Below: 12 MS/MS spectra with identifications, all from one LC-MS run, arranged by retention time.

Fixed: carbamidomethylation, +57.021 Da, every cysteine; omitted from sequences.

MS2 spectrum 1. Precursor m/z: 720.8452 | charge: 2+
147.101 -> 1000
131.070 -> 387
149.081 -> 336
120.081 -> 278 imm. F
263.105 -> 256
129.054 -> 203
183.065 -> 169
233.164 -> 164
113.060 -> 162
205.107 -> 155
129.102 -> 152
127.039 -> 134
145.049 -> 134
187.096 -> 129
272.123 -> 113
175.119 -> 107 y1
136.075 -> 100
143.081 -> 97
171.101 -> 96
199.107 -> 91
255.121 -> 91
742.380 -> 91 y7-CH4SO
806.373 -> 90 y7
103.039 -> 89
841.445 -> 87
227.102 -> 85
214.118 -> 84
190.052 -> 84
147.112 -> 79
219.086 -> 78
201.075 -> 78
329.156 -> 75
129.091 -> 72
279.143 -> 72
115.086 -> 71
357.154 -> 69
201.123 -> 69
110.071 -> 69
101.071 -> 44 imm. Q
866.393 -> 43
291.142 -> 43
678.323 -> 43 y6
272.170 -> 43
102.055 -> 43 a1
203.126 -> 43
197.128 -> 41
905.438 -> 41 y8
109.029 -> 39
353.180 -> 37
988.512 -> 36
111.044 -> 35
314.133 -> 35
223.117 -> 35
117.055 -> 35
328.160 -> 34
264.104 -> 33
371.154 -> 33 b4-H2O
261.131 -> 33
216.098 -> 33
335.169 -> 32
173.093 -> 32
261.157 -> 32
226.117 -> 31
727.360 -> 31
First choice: ESTAFVQAM(ox)VEGR
Certainty: 90%
Next best: none in contention

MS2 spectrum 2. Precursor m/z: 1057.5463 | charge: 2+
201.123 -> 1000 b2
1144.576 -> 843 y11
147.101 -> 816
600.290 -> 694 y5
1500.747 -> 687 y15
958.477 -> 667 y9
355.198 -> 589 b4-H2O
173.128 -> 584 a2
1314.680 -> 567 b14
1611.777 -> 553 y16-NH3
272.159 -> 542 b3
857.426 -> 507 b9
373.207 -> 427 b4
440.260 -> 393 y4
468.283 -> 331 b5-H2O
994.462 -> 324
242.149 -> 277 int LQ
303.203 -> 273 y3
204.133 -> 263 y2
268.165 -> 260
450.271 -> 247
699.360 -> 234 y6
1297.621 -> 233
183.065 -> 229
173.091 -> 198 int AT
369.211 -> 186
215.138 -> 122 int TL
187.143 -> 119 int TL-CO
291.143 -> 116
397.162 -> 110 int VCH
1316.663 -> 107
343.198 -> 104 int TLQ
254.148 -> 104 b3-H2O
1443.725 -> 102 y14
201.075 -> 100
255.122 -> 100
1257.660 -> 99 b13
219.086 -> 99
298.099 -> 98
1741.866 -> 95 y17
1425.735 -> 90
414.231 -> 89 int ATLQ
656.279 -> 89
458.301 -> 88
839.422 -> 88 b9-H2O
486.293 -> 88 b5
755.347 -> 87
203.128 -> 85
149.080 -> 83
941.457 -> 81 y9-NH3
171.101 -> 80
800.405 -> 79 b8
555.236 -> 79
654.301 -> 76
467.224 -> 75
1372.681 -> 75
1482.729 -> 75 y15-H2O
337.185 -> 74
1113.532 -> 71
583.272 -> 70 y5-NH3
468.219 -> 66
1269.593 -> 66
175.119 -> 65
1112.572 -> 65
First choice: TVATLQGEGLSVTGTVCHVGK
Certainty: 99%
Next best: none in contention

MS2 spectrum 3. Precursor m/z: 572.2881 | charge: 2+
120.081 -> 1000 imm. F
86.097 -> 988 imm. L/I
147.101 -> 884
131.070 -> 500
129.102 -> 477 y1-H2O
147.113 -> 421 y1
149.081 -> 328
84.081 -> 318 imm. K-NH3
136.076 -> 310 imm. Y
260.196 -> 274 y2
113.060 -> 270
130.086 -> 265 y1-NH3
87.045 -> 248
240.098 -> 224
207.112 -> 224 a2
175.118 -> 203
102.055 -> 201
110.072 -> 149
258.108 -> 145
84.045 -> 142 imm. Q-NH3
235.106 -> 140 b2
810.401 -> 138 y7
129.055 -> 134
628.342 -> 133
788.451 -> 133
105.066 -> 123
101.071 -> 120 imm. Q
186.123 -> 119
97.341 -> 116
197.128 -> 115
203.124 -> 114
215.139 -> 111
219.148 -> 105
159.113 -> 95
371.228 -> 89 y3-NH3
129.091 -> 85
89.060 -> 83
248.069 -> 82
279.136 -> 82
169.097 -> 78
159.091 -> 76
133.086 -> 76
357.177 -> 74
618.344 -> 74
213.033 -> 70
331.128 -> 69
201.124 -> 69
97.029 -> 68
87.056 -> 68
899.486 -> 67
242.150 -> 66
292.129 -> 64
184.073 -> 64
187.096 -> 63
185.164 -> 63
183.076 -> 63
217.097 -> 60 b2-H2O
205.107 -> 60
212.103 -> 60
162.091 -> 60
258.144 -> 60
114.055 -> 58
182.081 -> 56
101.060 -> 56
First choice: FSVSGDYQLK
Certainty: 90%
Next best: none in contention

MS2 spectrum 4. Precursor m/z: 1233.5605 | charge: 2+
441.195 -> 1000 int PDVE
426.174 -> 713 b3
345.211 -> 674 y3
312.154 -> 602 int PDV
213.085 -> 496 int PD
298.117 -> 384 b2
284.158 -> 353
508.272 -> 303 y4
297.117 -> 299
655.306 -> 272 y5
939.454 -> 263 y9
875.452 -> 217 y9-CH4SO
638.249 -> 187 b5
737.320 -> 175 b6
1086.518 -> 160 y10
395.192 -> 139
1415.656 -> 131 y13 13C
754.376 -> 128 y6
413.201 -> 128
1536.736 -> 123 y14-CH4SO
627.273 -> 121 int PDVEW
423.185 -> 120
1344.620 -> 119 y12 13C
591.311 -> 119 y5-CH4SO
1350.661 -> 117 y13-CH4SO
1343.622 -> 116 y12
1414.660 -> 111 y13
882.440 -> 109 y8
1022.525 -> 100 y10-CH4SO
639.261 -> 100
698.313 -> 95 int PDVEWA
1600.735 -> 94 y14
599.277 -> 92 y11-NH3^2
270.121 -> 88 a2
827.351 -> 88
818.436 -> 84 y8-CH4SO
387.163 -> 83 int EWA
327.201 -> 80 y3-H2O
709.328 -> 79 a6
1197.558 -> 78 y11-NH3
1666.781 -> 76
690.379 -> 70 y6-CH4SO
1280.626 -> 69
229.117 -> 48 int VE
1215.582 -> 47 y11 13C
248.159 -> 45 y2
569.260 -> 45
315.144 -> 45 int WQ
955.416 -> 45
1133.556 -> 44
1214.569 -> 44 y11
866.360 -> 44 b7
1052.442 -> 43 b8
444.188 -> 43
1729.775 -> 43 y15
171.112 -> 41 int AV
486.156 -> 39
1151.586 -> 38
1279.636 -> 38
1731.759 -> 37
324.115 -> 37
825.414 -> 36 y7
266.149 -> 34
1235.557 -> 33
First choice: (pyro)-QWQPDVEWAEQFGGAVM(ox)YPTK
Certainty: 99%
Next best: none in contention

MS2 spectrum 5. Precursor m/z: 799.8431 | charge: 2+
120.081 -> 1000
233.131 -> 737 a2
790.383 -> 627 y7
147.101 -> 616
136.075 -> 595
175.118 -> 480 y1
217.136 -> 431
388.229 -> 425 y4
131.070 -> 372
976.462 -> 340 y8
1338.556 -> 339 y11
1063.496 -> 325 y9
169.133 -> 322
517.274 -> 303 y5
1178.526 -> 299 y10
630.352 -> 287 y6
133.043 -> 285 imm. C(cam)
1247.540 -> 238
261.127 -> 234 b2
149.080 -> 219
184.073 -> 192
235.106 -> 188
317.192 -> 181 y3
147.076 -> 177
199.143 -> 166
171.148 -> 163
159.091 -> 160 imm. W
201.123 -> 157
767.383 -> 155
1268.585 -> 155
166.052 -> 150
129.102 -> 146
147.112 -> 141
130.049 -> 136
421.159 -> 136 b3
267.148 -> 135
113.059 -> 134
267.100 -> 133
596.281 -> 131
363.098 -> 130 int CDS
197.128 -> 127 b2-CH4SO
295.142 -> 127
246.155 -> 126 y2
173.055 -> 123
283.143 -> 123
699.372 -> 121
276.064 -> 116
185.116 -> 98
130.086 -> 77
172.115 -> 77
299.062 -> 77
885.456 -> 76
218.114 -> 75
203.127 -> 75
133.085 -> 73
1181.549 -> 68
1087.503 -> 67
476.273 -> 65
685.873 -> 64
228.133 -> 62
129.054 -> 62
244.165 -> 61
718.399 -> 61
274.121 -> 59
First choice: M(ox)LCDSWCIEAAAR
Certainty: 99%
Next best: none in contention

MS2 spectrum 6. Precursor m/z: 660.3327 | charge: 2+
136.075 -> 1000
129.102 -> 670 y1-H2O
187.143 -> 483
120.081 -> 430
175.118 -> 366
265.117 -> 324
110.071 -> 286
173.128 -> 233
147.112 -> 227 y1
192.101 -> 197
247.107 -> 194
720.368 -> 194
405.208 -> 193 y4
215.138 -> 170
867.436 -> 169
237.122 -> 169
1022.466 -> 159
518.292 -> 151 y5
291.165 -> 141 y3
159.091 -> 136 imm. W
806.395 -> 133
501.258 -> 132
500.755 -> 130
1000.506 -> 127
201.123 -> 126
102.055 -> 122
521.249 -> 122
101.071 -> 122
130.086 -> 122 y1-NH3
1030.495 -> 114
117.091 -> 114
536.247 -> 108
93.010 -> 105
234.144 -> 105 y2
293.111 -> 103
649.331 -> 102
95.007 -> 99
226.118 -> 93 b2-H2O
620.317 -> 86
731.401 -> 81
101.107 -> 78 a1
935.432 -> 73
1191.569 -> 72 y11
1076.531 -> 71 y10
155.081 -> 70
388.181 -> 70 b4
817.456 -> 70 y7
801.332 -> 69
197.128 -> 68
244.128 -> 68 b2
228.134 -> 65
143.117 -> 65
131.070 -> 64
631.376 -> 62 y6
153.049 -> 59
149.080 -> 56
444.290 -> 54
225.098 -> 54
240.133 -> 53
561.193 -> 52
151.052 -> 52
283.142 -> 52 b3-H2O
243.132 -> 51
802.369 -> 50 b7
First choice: KDGSDWILNGSK
Certainty: 99%
Next best: none in contention

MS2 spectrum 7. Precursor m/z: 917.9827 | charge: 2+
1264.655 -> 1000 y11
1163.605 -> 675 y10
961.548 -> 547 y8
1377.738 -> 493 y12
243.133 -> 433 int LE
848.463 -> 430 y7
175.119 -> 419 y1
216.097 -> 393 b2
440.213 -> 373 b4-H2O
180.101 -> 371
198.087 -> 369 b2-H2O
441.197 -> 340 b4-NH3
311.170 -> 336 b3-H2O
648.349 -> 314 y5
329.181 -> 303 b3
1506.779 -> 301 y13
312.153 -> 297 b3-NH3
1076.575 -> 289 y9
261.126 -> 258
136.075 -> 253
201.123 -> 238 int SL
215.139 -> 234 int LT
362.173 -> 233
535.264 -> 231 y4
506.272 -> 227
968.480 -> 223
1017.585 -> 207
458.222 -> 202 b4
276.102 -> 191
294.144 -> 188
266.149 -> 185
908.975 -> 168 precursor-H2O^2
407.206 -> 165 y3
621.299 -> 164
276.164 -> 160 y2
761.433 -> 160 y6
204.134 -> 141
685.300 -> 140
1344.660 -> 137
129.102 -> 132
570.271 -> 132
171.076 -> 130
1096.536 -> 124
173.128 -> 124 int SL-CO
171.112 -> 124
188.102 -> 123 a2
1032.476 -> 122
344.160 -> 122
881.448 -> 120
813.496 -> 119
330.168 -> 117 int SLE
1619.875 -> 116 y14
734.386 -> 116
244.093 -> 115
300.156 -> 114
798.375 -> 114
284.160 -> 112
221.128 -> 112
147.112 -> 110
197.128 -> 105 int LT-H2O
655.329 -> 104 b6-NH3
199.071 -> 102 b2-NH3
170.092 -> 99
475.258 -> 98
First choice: QSLELTSDLSILQMTR
Certainty: 99%
Next best: none in contention

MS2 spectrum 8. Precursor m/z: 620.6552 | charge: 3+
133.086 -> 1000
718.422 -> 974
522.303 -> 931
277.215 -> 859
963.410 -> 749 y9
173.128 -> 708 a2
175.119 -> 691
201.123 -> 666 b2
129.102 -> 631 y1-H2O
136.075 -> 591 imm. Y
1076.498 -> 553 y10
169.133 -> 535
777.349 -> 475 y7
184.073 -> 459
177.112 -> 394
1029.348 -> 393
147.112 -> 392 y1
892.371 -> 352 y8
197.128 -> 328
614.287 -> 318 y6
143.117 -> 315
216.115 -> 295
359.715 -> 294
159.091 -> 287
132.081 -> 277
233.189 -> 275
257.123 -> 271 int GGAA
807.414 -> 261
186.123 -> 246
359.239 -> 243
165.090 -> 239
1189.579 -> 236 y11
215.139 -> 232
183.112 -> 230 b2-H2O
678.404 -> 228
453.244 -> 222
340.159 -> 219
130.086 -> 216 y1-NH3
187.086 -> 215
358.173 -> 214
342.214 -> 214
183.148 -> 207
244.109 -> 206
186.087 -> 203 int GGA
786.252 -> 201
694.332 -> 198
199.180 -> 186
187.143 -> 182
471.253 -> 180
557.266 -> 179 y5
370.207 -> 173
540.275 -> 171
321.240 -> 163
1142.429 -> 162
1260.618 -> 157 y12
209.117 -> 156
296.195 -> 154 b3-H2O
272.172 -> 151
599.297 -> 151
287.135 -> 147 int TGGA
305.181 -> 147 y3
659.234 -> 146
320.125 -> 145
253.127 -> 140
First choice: ISLTGGAALIADYGHDGTK
Certainty: 99%
Next best: none in contention

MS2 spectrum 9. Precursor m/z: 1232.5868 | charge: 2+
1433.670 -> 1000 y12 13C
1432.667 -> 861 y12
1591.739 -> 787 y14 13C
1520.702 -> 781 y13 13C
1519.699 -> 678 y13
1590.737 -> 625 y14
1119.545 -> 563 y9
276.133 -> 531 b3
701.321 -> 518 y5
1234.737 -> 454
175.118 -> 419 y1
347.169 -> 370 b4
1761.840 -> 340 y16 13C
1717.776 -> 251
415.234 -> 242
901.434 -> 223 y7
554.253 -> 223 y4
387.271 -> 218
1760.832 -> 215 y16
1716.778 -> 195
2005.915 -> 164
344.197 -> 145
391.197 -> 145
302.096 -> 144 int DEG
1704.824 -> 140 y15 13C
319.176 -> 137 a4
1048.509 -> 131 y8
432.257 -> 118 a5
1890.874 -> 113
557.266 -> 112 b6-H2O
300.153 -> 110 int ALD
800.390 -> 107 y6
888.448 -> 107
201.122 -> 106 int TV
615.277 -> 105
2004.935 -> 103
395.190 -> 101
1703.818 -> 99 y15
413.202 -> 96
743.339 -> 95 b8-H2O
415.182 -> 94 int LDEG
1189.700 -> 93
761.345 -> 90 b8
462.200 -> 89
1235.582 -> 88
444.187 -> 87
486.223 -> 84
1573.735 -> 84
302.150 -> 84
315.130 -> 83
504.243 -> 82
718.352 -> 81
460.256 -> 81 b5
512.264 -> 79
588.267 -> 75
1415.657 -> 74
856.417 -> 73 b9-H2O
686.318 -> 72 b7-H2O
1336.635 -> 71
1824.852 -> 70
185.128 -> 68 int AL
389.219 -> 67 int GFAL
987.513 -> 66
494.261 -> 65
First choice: AGFALDEGLASPTDAFTVFYSER
Certainty: 99%
Next best: none in contention

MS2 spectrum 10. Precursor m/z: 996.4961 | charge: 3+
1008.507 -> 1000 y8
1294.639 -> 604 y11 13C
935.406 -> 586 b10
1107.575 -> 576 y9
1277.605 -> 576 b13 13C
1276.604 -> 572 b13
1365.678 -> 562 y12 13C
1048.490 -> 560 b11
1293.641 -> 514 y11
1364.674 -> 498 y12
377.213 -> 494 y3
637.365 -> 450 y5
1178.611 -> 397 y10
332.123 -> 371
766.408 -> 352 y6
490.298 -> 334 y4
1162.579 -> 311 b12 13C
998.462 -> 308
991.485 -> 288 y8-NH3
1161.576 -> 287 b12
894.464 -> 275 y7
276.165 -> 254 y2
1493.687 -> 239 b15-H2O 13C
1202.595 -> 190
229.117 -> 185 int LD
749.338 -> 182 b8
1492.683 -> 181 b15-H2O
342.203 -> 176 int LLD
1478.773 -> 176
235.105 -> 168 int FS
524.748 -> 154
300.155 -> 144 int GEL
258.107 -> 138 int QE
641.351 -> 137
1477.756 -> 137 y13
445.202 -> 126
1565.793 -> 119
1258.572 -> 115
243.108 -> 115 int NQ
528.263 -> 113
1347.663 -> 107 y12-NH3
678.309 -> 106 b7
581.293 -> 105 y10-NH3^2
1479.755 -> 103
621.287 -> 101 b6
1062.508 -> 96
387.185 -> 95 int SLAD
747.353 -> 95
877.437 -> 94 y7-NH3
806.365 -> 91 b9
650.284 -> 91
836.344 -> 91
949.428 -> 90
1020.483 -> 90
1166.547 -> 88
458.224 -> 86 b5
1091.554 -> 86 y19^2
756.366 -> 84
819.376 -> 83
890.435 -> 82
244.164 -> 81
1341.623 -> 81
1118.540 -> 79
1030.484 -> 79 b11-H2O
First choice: VPSSSYGAGELLDFSLADAVNQEFLTTR
Certainty: 99%
Next best: none in contention

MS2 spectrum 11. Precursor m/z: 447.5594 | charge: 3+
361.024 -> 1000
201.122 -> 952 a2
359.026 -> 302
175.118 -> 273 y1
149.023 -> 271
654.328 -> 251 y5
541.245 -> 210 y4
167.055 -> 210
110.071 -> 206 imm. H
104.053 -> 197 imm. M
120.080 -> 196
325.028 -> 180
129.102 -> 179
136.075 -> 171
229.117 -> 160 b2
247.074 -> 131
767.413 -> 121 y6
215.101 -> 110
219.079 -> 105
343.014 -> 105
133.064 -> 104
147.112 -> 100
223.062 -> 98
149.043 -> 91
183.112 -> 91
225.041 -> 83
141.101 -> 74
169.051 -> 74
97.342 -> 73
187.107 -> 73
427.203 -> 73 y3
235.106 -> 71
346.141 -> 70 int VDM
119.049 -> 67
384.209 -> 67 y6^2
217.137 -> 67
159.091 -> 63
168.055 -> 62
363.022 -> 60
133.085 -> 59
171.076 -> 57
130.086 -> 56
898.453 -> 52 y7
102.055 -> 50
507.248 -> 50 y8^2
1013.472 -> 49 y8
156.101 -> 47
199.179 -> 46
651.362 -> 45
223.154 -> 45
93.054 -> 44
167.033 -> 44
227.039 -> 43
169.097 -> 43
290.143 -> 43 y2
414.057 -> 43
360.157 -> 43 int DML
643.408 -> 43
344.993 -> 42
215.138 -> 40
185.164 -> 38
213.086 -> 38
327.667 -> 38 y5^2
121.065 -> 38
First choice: DLVDMLLNHDR
Certainty: 99%
Next best: none in contention

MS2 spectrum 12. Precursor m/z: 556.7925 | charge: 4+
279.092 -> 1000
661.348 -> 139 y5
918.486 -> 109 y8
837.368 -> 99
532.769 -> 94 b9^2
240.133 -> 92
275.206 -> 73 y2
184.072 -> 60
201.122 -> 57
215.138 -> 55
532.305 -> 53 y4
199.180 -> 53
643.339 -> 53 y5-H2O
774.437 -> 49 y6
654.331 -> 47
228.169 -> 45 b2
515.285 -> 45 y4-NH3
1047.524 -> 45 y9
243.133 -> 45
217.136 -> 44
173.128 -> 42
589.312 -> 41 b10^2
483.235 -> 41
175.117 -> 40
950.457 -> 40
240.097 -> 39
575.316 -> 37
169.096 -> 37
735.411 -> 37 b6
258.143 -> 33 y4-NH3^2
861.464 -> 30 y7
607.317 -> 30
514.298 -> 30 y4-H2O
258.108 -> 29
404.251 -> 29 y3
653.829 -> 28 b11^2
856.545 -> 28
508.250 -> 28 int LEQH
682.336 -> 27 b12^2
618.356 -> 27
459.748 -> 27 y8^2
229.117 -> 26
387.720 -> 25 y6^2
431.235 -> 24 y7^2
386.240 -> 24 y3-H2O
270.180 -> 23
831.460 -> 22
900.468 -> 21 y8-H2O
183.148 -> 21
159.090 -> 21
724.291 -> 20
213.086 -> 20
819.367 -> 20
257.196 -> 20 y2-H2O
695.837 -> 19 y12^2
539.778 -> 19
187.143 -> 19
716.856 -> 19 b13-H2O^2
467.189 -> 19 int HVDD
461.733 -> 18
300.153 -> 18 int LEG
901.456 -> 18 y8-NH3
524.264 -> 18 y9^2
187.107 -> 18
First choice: VKLEQHVDDLEGSLEQEKK
Certainty: 99%
Next best: none in contention

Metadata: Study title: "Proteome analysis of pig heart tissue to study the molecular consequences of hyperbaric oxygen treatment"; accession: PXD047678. Source organism: Sus scrofa domesticus. The study asks whether oxygen availability controls OXPHOS enzyme assembly and activity in subsarcolemmal and interfibrillar cardiac mitochondria. Piglets were ventilated under normobaric (control) or hyperbaric hyperoxic (HBO) conditions for 240 min. This dataset is a full tissue proteome of heart tissue, split into a Triton-insoluble myofilament pellet and a soluble supernatant, used to check for general tissue remodeling. Sample conditions: material: heart tissue (left ventricle); treatment: control (normobaric ventilation); extract: Triton X-100 insoluble pellet (myofilaments). The protease here was trypsin. Spectra from Q Exactive, fragmentation method HCD.